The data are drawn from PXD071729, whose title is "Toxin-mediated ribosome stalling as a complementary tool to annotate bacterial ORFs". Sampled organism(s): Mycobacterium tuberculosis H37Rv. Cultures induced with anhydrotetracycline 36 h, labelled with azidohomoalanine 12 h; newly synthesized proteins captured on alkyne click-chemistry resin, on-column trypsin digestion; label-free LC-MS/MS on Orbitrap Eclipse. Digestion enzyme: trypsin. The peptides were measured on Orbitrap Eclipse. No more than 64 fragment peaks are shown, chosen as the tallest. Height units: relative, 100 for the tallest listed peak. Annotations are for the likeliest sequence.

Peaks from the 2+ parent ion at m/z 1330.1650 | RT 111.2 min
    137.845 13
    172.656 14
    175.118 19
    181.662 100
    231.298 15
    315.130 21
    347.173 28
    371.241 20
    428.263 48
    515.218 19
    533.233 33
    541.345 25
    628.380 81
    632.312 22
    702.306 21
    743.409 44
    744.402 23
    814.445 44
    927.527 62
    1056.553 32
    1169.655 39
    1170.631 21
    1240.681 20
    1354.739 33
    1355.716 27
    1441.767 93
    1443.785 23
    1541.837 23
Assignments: 175.118 y1 | 371.241 y3 | 428.263 y4 | 541.345 y5 | 628.380 y6 | 743.409 y7 | 814.445 y8 | 927.527 y9 | 1056.553 y10 | 1169.655 y11 | 1240.681 y12 | 1354.739 y13 | 1441.767 y14 | 347.173 b3 | 533.233 b5 | 632.312 b6 | 515.218 b5-H2O | 315.130 QAD internal
Call: FAQADVTDEAAVSNALELADSLGPVR
Confidence: secure
Competing matches: none found
Protein match: Uncharacterized oxidoreductase Rv1144 (Rv1144, P9WGQ7); Position in protein: 52-77; Organism: Mycobacterium tuberculosis